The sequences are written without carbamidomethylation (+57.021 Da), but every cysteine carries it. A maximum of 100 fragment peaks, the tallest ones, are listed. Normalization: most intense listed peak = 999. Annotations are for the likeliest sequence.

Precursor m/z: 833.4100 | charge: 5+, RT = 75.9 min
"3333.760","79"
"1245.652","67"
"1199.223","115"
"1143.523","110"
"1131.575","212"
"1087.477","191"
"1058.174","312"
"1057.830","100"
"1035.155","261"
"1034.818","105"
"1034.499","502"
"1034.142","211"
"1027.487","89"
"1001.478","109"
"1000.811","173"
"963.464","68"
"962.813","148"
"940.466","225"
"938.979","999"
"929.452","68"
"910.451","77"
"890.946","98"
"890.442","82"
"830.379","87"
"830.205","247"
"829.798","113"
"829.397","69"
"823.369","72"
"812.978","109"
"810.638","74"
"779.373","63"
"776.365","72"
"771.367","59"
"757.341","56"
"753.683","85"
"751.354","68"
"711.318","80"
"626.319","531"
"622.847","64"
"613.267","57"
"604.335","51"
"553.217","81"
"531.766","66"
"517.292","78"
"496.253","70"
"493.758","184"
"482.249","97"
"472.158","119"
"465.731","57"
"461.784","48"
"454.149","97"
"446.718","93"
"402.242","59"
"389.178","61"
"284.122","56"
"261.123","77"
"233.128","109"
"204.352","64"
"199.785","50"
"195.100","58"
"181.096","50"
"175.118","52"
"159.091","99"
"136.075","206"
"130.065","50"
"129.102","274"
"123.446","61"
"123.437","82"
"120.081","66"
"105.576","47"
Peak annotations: 175.12 = y1 | 604.34 = y5 | 622.85 = y11 2+ | 890.44 = y15 2+ | 938.98 = y16 2+ | 626.32 = y16 3+ | 1034.14 = y27 3+ | 1057.83 = y28 3+ | 261.12 = b2 | 446.72 = b8 2+ | 496.25 = b9 2+ | 531.77 = b10 2+ | 1143.52 = b21 2+ | 233.13 = a2 | 829.80 = parent-NH3 5+ | 284.12 = int(PGE) | 120.08 = immonium F | 136.08 = immonium Y | 159.09 = immonium W | 890.95 = y15 2+ 13C | 1058.17 = y28 3+ 13C
Proposed peptide: PYKQGFGNVATNTDGKNYCGLPGEYWLGNDKISQLTR selected as M+1
Estimated confidence: 0.55
Also possible: PYKQGFGNVATN[+0.9840]TDGKNYCGLPGEYWLGNDKISQLTR [0.20]; PYKQGFGNVATNTDGKN[+0.9840]YCGLPGEYWLGNDKISQLTR [0.10]
Protein match: Fibrinogen beta chain (FGB, P02675) | Location: 298-334 | Organism: Homo sapiens | Observed mass: 4162.014 Da (M+1 peak)

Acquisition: Sample: Homo sapiens. The sample: clinical group: acute myeloid leukemia; method: Q Exactive LC-MS/MS. Fragmented using HCD.